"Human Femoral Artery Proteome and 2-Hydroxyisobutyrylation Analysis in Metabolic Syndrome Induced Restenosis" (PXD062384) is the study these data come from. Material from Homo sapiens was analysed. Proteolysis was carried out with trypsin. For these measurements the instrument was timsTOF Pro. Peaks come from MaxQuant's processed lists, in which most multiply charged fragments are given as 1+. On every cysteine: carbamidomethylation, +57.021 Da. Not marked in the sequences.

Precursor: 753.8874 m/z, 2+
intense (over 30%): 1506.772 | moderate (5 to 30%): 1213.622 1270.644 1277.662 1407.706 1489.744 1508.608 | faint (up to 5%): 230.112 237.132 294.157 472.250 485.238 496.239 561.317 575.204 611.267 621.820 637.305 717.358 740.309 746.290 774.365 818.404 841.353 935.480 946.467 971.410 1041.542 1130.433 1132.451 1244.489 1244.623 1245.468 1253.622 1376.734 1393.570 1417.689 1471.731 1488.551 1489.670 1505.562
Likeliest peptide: VHGPGIQSGTTNKPN (confidence 0.99)
Elemental formula: C63H103N21O22 | Theoretical neutral mass: 1505.7587 Da | Precursor error: +1.1 ppm | Intensity explained: 68% | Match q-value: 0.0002 | Protein match: Filamin-A (FLNA, P21333) | Residues: 1360-1374 | Species: Homo sapiens | Termini: one end was not made by the enzyme
What each peak is:
| m/z | ion |
|---|---|
| 230.112 | y2 |
| 472.250 | y4 |
| 818.404 | y8 |
| 946.467 | y9 |
| 1213.622 | y12 |
| 1270.644 | y13 |
| 1407.706 | y14 |
| 237.132 | b2 |
| 294.157 | b3 |
| 561.317 | b6 |
| 1277.662 | b13 |
| 1041.542 | y10-H2O |
| 1253.622 | y13-NH3 |
| 1506.772 | parent |